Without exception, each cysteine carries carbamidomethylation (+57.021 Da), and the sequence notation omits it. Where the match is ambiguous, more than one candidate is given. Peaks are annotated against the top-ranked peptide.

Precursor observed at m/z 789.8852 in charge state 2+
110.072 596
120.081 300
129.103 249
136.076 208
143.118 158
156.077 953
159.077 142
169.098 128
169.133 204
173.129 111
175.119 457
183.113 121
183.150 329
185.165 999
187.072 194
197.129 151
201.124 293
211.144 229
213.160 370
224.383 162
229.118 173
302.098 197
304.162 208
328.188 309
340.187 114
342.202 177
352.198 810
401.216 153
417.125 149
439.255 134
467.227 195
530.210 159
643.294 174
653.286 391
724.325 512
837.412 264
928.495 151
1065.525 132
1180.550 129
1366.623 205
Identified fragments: y(1) at 156.077, y(3) at 352.198, y(4) at 467.227, y(6) at 653.286, y(7) at 724.325, y(8) at 837.412, y(10) at 1065.525, y(11) at 1180.550, y(13) at 1366.623, b(2) at 213.160, b(3) at 328.188, a(2) at 185.165, int(DA-CO) at 159.077, int(PV-CO) at 169.133, int(DA) at 187.072, int(PV) at 197.129, int(DL-CO) at 201.124, int(DL) at 229.118, int(DAD) at 302.098, int(DLL) at 342.202, int(DADD) at 417.125, imm H at 110.072
Best match: IVDADDLLAGEDPVH - 99%
Theoretical neutral mass: 1577.7573 Da
Error: -0.9 ppm
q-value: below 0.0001
Species: Streptomyces peucetius
Order not fixed by the main ion series: I1-V2, D6-L7, G10-E11, P13-V14

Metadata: Biological source: Streptomyces peucetius subsp. caesius. Enzyme used for proteolysis: trypsin. Instrument: Q Exactive HF (fragmentation by HCD).